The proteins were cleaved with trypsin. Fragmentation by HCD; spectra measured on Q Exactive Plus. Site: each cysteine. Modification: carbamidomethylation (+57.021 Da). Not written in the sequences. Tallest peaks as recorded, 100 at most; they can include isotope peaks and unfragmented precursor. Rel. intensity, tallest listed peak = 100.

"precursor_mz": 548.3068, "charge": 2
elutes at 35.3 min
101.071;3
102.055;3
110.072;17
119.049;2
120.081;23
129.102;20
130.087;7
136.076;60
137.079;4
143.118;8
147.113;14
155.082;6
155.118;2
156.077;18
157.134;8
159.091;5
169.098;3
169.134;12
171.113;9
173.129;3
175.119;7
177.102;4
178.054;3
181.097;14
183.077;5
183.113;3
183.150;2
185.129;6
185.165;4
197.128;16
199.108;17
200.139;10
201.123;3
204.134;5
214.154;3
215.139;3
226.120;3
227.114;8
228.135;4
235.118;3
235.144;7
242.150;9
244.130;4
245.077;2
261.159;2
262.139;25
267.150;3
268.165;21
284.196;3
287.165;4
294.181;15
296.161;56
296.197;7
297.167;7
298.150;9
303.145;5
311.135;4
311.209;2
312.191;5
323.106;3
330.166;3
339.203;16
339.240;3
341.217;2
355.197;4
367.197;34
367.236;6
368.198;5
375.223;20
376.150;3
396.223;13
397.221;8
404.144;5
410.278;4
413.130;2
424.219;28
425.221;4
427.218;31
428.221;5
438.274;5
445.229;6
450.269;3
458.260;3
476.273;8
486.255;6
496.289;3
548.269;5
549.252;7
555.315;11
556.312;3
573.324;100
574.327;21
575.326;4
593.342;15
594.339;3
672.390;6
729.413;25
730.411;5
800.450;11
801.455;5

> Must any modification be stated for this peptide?
Affirmative: cyclisation to pyroglutamate on the N-terminus.

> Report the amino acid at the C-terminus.
Lysine (K)

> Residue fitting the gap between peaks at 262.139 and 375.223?
Delta = 113.084; match: leucine or isoleucine (L/I) (residue mass 113.084).

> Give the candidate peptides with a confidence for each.
* [Gln->pyro-Glu]-QALAGVPTIDK 99%

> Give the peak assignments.
  101.071 immonium Q
  129.102 y1-H2O
  130.087 y1-NH3
  147.113 y1
  155.082 a2
  157.134 internal AL-CO
  169.134 internal VP-CO
  171.113 internal PT-CO
  181.097 internal PT-H2O
  183.077 b2
  185.129 internal AL
  197.128 internal VP
  199.108 internal PT
  215.139 internal TI
  228.135 internal AGV
  242.150 internal LAG
  244.130 y2-H2O
  262.139 y2
  268.165 a3
  287.165 y5++
  294.181 internal PTI-H2O
  296.161 b3
  297.167 b3 M+1
  312.191 internal PTI
  330.166 internal TID
  339.203 a4
  341.217 internal LAGV
  355.197 internal GVPT
  367.197 b4
  368.198 b4 M+1
  375.223 y3
  396.223 a5
  424.219 b5
  425.221 b5 M+1
  427.218 internal PTID
  428.221 internal PTID M+1
  458.260 y4-H2O
  476.273 y4
  555.315 y5-H2O
  573.324 y5
  574.327 y5 M+1
  575.326 y5 M+2
  672.390 y6
  729.413 y7
  730.411 y7 M+1
  800.450 y8
  801.455 y8 M+1

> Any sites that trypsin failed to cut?
No.

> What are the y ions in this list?
y1, y2, y3, y4, y5, y6, y7 and y8.

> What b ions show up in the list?
b2, b3, b4 and b5.